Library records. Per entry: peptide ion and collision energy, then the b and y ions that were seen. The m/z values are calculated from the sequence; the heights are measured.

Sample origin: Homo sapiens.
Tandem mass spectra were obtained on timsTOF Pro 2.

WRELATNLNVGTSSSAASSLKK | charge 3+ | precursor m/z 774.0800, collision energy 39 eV
388.2918, 44 y3
396.2347, 55 y8^2
436.2247, 79 b7^2
475.3239, 46 y4
492.7667, 57 b8^2
533.7906, 43 y11^2
549.7881, 75 b9^2
562.3013, 65 y12^2
585.3143, 44 b4
599.3224, 46 b10^2
611.8355, 54 y13^2
627.8331, 66 b11^2
633.3930, 49 y6
656.3515, 72 b5
668.8570, 51 y14^2
678.3569, 65 b12^2
704.4301, 100 y7
757.3992, 34 b6
765.3890, 37 b14^2
791.4622, 36 y8
832.9443, 70 y17^2
871.4421, 56 b7
878.4942, 24 y9
965.5262, 25 y10
984.5261, 34 b8
1066.5739, 68 y11
1067.5768, 33 y21^2
1087.5636, 57 b21^2
1098.5691, 79 b9
1123.5953, 57 y12
1197.6375, 16 b10
1222.6637, 53 y13
1442.7386, 32 b13

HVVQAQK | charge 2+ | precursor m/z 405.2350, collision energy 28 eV
237.1346, 54 b2
336.2030, 25 b3
464.2616, 28 b4
474.2671, 39 y4
535.2987, 35 b5
573.3355, 100 y5
672.4039, 57 y6

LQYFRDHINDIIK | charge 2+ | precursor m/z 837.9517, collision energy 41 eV
552.2817, 100 b4
602.3508, 81 y5
708.3828, 97 b5
715.4349, 88 y6
823.4097, 76 b6
852.4938, 72 y7
960.4686, 60 b7
1073.5527, 46 b8
1123.6218, 85 y9
1187.5956, 38 b9
1302.6226, 31 b10
1415.7067, 29 b11
1528.7906, 74 b12

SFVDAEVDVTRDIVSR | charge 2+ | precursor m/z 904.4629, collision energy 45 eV
235.1077, 87 b2
449.2031, 100 b4
474.3035, 62 y4
520.2402, 84 b5
745.4315, 57 y6
863.3781, 65 b8
945.5476, 65 y8
1159.6429, 51 y10
1334.6223, 25 b12

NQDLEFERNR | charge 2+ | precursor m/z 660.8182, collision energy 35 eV
445.2630, 88 y3
721.3740, 31 y5
850.4166, 79 y6
1078.5276, 100 y8
1146.5175, 54 b9

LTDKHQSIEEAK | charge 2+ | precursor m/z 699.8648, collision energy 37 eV
347.1925, 88 y3
476.2351, 61 y4
676.3512, 35 y6
723.3784, 100 b6
804.4098, 65 y7
810.4105, 69 b7
941.4687, 53 y8
1052.5371, 45 b9
1181.5797, 73 b10

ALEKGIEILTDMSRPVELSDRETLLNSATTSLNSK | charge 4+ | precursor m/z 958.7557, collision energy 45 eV
314.1711, 92 b3
348.1877, 70 y3
442.2660, 90 b4
548.3038, 92 y5
612.3715, 100 b6
649.3515, 70 y6
750.3992, 99 y7
821.4363, 83 y8
854.4982, 53 b8
967.5823, 60 b9
998.5428, 62 b18^2
1099.5723, 56 b20^2
1138.0924, 60 y21^2
1349.7271, 25 y13

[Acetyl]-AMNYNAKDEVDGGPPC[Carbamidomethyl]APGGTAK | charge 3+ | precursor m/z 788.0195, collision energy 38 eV
245.0954, 39 b2
359.1384, 90 b3
429.7105, 43 y9^2
478.2369, 100 y10^2
506.7477, 47 y11^2
522.2017, 30 b4
530.2933, 40 y6
535.2584, 54 y12^2
540.2267, 48 b9^2
589.7610, 30 b10^2
592.7719, 66 y13^2
601.3304, 59 y7
642.3061, 48 y14^2
647.2744, 61 b11^2
675.7852, 49 b12^2
704.2959, 44 b13^2
707.2817, 29 b6
752.8223, 34 b14^2
761.3610, 41 y8
801.3486, 40 b15^2
835.3767, 23 b7
858.4138, 59 y9
863.9069, 72 y18^2
950.4036, 8 b8
955.4666, 39 y10
1002.4600, 53 y20^2
1012.4880, 50 y11
1059.4814, 80 y21^2
1069.5095, 40 y12
1079.4463, 51 b9
1108.4728, 22 b22^2
1178.5146, 39 b10
1184.5365, 32 y13
1293.5416, 29 b11
1407.5845, 14 b13